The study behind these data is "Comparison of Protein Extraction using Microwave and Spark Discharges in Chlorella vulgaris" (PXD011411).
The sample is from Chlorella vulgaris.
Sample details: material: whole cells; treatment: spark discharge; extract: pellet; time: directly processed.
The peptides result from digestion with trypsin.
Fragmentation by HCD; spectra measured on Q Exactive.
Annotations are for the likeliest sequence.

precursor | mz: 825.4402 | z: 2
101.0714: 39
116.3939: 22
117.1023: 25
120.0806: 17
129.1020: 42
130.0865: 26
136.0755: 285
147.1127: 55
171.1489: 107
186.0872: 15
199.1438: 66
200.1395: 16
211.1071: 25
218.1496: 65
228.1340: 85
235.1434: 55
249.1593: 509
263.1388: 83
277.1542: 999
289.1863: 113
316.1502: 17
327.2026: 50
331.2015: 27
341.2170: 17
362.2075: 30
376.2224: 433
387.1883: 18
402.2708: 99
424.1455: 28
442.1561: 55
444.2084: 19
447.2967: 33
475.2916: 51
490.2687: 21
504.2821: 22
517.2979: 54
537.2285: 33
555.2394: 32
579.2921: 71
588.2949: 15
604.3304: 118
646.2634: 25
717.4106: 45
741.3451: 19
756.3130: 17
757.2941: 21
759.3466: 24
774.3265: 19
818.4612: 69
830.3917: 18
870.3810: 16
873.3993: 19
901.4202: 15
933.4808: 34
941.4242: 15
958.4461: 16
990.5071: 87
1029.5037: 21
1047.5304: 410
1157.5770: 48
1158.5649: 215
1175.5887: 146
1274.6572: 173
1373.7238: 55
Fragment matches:
- 147.11: y1 +K
- 218.15: y2 +A
- 289.19: y3 +A
- 402.27: y4 +I
- 517.30: y5 +D
- 604.33: y6 +S
- 717.41: y7 +L
- 818.46: y8 +T
- 990.51: y10 +GD
- 1047.53: y11 +G
- 1175.59: y12 +Q
- 588.29: y12++
- 1274.66: y13 +V
- 1373.72: y14 +V
- 277.15: b2 +IY
- 376.22: b3 +V
- 475.29: b4 +V
- 129.10: y1-H2O
- 130.09: y1-NH3
- 200.14: y2-H2O
- 1157.58: y12-H2O
- 1158.56: y12-NH3
- 579.29: y12-H2O++
- 249.16: a2
- 447.30: a4
- 171.15: VV-CO internal
- 186.09: QG internal
- 199.14: VV internal
- 228.13: VQ internal
- 235.14: YV-CO internal
- 263.14: YV internal
- 316.15: LSD internal
- 327.20: VVQ internal
- 362.21: YVV internal
- 387.19: GDTL internal
- 490.27: YVVQ internal
- 101.07: Q immonium
- 136.08: Y immonium
Candidate sequences: {"IYVVQGGDTLSDIAAK": 0.99}
Matched intensity: 89%
Cleavages seen: 13 of 15
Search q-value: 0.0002
Protein match: Uncharacterized protein (D9Q98_009618, A0A9D4TFL4)
Taxon: Chlorella vulgaris
Order not fixed by the main ion series: I1-Y2, G7-D8